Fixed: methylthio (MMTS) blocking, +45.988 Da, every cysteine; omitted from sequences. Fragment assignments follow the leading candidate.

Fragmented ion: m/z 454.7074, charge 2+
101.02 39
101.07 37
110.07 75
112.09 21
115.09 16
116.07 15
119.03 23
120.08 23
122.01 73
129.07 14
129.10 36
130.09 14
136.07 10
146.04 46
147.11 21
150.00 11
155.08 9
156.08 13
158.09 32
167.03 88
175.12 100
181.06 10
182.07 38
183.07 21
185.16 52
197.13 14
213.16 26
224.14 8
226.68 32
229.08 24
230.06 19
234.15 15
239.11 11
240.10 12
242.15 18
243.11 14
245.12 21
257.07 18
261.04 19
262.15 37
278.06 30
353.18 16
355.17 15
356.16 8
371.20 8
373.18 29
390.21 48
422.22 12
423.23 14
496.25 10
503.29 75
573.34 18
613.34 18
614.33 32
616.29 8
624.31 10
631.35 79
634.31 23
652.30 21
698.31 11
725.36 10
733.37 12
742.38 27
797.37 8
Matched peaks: y1 +R (175.12); y2 +S (262.15); y3 +Q (390.21); y4 +L (503.29); y5 +Q (631.35); b2 +CQ (278.06); y1-NH3 (158.09); y2-NH3 (245.12); y3-NH3 (373.18); y5-H2O (613.34); y5-NH3 (614.33); y6-NH3 (742.38); y6-H2O²⁺ (371.20); b2-NH3 (261.04); a1 (122.01); imm Q (101.07); imm R-NH3 (112.09)
Hits:
1. CQQLQSR (prob. 0.99)
Mods: only the fixed ones | Chemical formula: C34H61N13O12S2 | Theoretical neutral mass: 907.4004 Da | Error: -0.2 ppm | Explained intensity: 41% | Bond coverage: 5 of 6 | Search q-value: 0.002 | Order not shown by the fragments: C1-Q2

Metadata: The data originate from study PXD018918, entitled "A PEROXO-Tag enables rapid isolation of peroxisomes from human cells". Source organism: Homo sapiens. Protein digestion was performed with trypsin. Instrument = Q Exactive HF-X.